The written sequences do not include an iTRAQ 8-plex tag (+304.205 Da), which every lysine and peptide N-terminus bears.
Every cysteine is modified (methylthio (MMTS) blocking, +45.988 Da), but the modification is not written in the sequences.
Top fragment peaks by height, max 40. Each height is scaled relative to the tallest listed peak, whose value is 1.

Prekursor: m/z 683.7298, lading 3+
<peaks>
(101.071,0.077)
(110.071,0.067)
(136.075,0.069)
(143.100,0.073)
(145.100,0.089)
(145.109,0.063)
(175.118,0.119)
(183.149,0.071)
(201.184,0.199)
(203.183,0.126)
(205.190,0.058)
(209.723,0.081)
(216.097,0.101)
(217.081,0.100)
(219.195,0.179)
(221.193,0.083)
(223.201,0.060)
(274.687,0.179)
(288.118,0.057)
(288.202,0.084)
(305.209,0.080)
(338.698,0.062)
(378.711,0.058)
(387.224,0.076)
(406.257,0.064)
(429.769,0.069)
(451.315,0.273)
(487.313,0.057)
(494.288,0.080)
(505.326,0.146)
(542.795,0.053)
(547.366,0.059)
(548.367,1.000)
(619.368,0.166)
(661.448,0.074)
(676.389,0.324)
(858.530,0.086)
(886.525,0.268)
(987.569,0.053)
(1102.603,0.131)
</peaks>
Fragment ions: 548.367 y2, 676.389 b4, 451.315 y1, 886.525 b6, 274.687 y2++, 619.368 b3, 505.326 b2, 1102.603 b8, 216.097 internal SQ, 217.081 internal TD, 858.530 y5-H2O, 305.209 intact tag, 101.071 imm Q, 661.448 y3, 429.769 y5-H2O++, 406.257 b1, 487.313 b2-H2O, 288.118 internal TDA, 987.569 b7
Matches:
1) TVNGPITDASQLPK (confidence 0.99)
Mods: only the fixed ones; Chemical formula: C76[13C]14H153N23[15N]2O28; Calculated mass: 2048.1727 Da; Matched intensity: 65%; Backbone bonds with an ion: 10 of 13; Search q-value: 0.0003; Observed mass: 2048.168 Da; Order not fixed by the main ion series: P5-I6, A9-Q11

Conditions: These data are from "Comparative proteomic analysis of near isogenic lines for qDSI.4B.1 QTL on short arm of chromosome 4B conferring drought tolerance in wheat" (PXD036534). Taxon: Triticum aestivum. Sample conditions: strain: near-isogenic line pair qDSI.4B.1-8; material: flag leaf; time: 7 days after anthesis; fraction: 8. The digesting enzyme was trypsin. The data come from Q Exactive HF.